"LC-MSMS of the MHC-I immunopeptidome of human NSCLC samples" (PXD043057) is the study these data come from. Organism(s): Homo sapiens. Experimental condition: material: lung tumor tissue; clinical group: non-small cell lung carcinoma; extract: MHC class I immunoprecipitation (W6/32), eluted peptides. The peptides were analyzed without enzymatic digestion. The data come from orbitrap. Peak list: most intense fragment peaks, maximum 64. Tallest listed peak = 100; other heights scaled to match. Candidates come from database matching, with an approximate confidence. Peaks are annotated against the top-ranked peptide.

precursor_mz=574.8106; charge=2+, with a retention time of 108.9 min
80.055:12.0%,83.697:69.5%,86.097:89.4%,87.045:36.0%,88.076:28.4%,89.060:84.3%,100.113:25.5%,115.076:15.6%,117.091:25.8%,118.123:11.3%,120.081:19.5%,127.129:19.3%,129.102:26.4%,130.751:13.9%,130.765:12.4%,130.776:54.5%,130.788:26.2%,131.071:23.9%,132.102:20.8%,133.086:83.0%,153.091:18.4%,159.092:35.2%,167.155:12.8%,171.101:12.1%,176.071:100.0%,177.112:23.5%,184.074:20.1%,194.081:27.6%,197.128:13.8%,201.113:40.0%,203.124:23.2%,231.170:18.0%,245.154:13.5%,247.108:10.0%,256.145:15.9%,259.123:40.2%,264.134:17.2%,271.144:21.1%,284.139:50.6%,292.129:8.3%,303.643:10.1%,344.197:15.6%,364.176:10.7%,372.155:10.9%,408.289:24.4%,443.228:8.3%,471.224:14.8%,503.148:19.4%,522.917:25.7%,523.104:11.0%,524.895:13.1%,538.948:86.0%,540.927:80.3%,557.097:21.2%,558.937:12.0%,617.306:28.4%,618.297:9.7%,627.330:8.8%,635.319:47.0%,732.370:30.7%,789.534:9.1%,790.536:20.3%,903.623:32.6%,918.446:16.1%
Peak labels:
- y1, 132.102
- y2, 231.170
- b2, 292.129
- b5, 635.319
- b6, 732.370
- b7, 918.446
- b3-NH3, 372.155
- b4-NH3, 471.224
- b5-H2O, 617.306
- b5-NH3, 618.297
- a2, 264.134
- internal-PVF, 344.197
- internal-PVFPW, 627.330
- immonium L/I, 86.097
- immonium F, 120.081
- immonium W, 159.092
Possible peptides:
1. QYPVFPWVI (confidence 0.55)
2. QYPVFPWVL (confidence 0.40)
Leucine and isoleucine cannot be told apart here.